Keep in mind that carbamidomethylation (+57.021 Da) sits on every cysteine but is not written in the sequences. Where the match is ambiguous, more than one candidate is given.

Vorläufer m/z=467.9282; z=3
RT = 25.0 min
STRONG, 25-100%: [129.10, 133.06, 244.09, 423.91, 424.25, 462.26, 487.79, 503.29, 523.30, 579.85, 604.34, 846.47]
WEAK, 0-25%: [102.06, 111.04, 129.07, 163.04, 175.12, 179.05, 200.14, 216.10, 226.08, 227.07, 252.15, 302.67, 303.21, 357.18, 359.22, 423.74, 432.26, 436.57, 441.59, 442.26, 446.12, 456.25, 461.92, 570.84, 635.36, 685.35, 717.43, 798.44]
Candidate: DQLAKELTAEKR (confident, 99%)
PTMs: none
Chemical formula: C59H104N18O21
Precursor error: +0.3 ppm
Explained intensity: 73%
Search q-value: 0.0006
Protein: Chromogranin-A (CHGA, P10645)
Position in protein: 346-357
Taxon: Homo sapiens
Observed mass: 1400.763 Da
Interpreted peaks: 102.06 [imm(E)], 175.12 [y1], 200.14 [int AK], 216.10 [a2], 226.08 [b2-H2O], 227.07 [b2-NH3], 244.09 [b2], 252.15 [y4(2+)], 302.67 [y5(2+)], 303.21 [y2], 357.18 [b3], 359.22 [y6(2+)], 423.74 [y7(2+)], 432.26 [y3], 442.26 [int LAKE], 461.92 [precursor-H2O(3+)], 462.26 [precursor-NH3(3+)], 487.79 [y8(2+)], 503.29 [y4], 523.30 [y9(2+)], 570.84 [y10-H2O(2+)], 579.85 [y10(2+)], 604.34 [y5], 635.36 [y11-NH3(2+)], 685.35 [b6], 717.43 [y6], 798.44 [b7], 846.47 [y7]

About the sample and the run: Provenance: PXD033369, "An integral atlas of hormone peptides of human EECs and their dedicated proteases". This one is from Homo sapiens. Recorded for this sample: genotype: CPE knockout. Undigested sample; no protease applied. Spectra from Orbitrap Exploris 480.